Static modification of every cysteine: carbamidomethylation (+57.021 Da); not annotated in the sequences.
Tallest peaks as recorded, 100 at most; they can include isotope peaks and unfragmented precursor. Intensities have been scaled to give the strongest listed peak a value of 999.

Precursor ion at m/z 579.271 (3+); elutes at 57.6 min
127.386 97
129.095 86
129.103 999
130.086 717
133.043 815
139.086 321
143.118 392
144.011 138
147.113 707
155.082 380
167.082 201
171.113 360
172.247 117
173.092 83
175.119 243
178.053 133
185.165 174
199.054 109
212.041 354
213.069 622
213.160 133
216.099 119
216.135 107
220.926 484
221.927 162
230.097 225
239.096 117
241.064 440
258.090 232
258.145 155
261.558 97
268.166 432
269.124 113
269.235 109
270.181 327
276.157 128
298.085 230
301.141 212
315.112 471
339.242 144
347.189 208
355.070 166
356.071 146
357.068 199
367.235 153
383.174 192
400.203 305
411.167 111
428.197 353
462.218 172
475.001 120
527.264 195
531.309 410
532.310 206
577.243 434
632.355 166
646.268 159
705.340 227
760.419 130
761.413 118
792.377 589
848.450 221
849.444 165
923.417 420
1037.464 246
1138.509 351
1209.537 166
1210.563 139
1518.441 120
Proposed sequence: CPGLVATNMSKDDAEK 99%
Molecular formula: C70H118N20O27S2; Calculated monoisotopic mass: 1734.7917 Da; Explained intensity: 50%; Backbone bonds with an ion: 14 of 15; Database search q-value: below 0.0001; From protein: Ribosomal protein l7/l12-like protein (LtaPh_1401400, A0A640KCL6); Protein positions: 150-165; Taxon: Leishmania tarentolae
Assignments: 147.113 -> y1 +K; 276.157 -> y2 +E; 347.189 -> y3 +A; 462.218 -> y4 +D; 577.243 -> y5 +D; 705.340 -> y6 +K; 792.377 -> y7 +S; 923.417 -> y8 +M; 1037.464 -> y9 +N; 1138.509 -> y10 +T; 1209.537 -> y11 +A; 258.090 -> b2 +CP; 315.112 -> b3 +G; 428.197 -> b4 +L; 527.264 -> b5 +V; 129.103 -> y1-H2O; 130.086 -> y1-NH3; 258.145 -> y2-H2O; 133.043 -> a1; 230.097 -> a2; 400.203 -> a4; 268.166 -> internal PGL; 270.181 -> internal GLV; 367.235 -> internal PGLV

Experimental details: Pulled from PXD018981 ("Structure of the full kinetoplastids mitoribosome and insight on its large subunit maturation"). Species listed for the study: Leishmania tarentolae and Trypanosoma cruzi cruzi. The digesting enzyme was trypsin. The data come from Q Exactive.